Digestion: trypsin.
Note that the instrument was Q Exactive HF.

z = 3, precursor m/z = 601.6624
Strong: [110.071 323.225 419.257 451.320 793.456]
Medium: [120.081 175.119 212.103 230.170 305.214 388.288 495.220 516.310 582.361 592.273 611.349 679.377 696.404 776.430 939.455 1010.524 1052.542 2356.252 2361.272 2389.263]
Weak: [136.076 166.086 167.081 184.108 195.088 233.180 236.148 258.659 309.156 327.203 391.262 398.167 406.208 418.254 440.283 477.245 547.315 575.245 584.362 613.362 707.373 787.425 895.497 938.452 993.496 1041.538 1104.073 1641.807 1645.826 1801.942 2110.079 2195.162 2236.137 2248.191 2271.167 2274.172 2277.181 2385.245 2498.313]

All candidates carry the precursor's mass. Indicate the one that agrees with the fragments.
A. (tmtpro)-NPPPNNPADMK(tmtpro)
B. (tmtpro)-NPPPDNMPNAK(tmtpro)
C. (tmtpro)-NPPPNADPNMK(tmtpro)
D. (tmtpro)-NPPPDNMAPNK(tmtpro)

(tmtpro)-NPPPNADPNMK(tmtpro), listed as C. b and y ions matched: 5 for A, 4 for B, 9 for C and 4 for D.

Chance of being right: 99%
Fragment matches: y1+ = 451.320, y2+ = 582.361, y3+ = 696.404, y4+ = 793.456, b1+ = 419.257, b2+ = 516.310, b3+ = 613.362, b6+ = 895.497, b7+ = 1010.524, y3-NH3+ = 679.377, y4-NH3+ = 776.430, b7-NH3+ = 993.496, a1+ = 391.262, int PPN = 309.156, int PNAD = 398.167, int PPPN = 406.208, int PPPNA = 477.245, int PPNAD = 495.220, int PPPNAD = 592.273, whole tag = 305.214